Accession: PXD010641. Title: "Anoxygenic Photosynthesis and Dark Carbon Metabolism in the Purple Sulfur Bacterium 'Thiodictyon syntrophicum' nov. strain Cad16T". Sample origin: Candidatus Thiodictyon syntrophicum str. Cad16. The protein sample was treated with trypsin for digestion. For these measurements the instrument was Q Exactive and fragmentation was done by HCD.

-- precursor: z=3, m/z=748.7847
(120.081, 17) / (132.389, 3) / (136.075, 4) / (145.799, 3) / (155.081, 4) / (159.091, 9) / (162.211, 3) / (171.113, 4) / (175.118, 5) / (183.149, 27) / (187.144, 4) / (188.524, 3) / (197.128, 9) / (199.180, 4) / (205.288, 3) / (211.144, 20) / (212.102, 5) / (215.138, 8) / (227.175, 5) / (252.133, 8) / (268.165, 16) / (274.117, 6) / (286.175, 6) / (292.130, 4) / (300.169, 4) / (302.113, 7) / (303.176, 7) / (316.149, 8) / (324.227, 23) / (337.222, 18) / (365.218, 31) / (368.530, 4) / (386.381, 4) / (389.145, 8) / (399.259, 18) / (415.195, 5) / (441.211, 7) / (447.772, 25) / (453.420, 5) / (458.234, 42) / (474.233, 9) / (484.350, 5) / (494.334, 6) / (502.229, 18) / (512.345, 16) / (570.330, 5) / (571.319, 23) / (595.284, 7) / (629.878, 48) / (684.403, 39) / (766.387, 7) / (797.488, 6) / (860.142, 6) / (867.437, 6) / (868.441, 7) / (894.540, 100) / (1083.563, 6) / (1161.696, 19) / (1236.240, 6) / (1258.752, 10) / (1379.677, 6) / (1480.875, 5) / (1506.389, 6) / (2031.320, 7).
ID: ITAILLTPYPPGIPLLIPGER (99%)
Mods: none
Elemental formula: C108H178N24O27
Calculated monoisotopic mass: 2243.3293 Da
Protein: Lysine decarboxylase (THSYN_12785, A0A2K8U835)
Protein's organism: Candidatus Thiodictyon
Neutral mass: 2243.332 Da
What each peak is:
m/z 175.118: y1
m/z 458.234: y4
m/z 571.319: y5
m/z 684.403: y6
m/z 797.488: y7
m/z 894.540: y8
m/z 447.772: y8^2+
m/z 1161.696: y11
m/z 1258.752: y12
m/z 629.878: y12^2+
m/z 215.138: b2
m/z 286.175: b3
m/z 399.259: b4
m/z 512.345: b5
m/z 441.211: y4-17
m/z 197.128: b2-18
m/z 268.165: b3-18
m/z 494.334: b5-18
m/z 187.144: a2
m/z 484.350: a5
m/z 155.081: internal PG
m/z 171.113: internal GI
m/z 183.149: internal IP-28
m/z 199.180: internal IL-28
m/z 211.144: internal IP
m/z 227.175: internal IL
m/z 252.133: internal PPG
m/z 324.227: internal IPL
m/z 365.218: internal PPGI
m/z 415.195: internal YPPG
m/z 136.075: immonium Y